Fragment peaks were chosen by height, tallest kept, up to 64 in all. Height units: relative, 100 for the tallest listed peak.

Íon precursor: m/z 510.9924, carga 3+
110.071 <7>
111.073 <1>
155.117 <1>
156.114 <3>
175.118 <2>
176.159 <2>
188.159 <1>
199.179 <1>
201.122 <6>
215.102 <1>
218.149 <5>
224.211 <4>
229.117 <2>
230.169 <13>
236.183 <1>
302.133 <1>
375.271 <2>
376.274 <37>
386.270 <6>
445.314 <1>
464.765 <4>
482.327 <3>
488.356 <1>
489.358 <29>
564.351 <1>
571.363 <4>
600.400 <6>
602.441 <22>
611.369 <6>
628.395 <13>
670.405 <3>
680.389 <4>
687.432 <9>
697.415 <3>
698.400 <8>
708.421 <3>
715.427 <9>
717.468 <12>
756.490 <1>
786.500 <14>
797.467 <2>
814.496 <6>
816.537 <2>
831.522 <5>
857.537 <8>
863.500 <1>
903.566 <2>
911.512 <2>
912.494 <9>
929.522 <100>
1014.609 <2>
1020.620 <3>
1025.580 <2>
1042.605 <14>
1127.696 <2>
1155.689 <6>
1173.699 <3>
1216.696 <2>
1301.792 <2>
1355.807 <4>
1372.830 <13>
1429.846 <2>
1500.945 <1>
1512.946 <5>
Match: [TMT6plex]-RIESVDLLK[TMT6plex]
Confidence in the match: very strong, 99%
Modifications: a TMT 6/10/11-plex tag on the N-terminus and a TMT 6/10/11-plex tag on K9
Calculated monoisotopic mass: 1529.9547 Da
Cleavages seen: 7 of 8
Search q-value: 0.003
From protein: Thrombospondin (M4LY86)
Protein positions: 20-28
Species: Nematostella vectensis
Measured neutral mass: 1529.955 Da
Stretches of unproven order: I2-E3
Labelled peaks:
ion	m/z
y1	376.274
y2	489.358
y3	602.441
y4	717.468
y5	816.537
y6	903.566
b1	386.270
b3	628.395
b4	715.427
b5	814.496
b6	929.522
b7	1042.605
b8	1155.689
y8-18^2	564.351
b2-17	482.327
b3-17	611.369
b4-18	697.415
b4-17	698.400
b5-17	797.467
b6-18	911.512
b6-17	912.494
b7-17	1025.580
a3	600.400
a4	687.432
a5	786.500
a7	1014.609
a8	1127.696
int DL-28	201.122
int VD	215.102
int DL	229.117
int SVD	302.133
whole tag	230.169

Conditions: The biological material was derived from Nematostella vectensis. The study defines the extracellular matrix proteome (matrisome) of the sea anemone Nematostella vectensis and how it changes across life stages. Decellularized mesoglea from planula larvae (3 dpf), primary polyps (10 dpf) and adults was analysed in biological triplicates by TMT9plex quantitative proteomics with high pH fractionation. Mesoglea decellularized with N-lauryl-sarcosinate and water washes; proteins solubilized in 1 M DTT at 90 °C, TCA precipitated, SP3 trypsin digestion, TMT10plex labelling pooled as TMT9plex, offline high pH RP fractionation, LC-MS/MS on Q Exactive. Sample details: material: decellularized mesoglea (extracellular matrix). The proteins had been digested by trypsin. These spectra were measured on Q Exactive.